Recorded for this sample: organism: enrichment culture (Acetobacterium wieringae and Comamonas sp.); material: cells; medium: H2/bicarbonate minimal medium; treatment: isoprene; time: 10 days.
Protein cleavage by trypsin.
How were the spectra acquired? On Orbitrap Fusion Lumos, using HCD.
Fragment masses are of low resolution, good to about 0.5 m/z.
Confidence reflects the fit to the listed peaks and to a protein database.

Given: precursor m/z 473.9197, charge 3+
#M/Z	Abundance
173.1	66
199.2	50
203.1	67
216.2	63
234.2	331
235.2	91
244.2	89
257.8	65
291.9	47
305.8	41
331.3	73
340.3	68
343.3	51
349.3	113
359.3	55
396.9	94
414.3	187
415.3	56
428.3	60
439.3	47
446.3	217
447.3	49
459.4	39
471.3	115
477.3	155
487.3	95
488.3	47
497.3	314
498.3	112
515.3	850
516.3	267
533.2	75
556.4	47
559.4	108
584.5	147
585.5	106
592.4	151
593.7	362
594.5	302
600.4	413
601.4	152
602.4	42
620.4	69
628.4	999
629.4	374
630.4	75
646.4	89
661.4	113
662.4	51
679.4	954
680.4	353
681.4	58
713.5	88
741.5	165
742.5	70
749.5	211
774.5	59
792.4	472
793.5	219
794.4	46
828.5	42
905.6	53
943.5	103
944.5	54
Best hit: RGEATIISDKDSK (firm)
Modifications: none
Formula: C58H102N18O23
Explained intensity: 68%
Labelled peaks:
ion	m/z
y2 +SK	234.2
y3 +D	349.3
y4 +K	477.3
y5 +D	592.4
y6 +S	679.4
y6^2	340.3
y7 +I	792.4
y7^2	396.9
y8 +I	905.6
b3 +RGE	343.3
b4 +A	414.3
b5 +T	515.3
b6 +I	628.4
b7 +I	741.5
b8 +S	828.5
b9 +D	943.5
b11^2 +KD	593.7
y2-H2O	216.2
y4-H2O	459.4
y6-H2O	661.4
y7-H2O	774.5
b5-H2O	497.3
a5	487.3
b4 M+1	415.3
b5 M+1	516.3
b6 M+1	629.4
y6 M+1	680.4
b7 M+1	742.5
y7 M+1	793.5
b9 M+1	944.5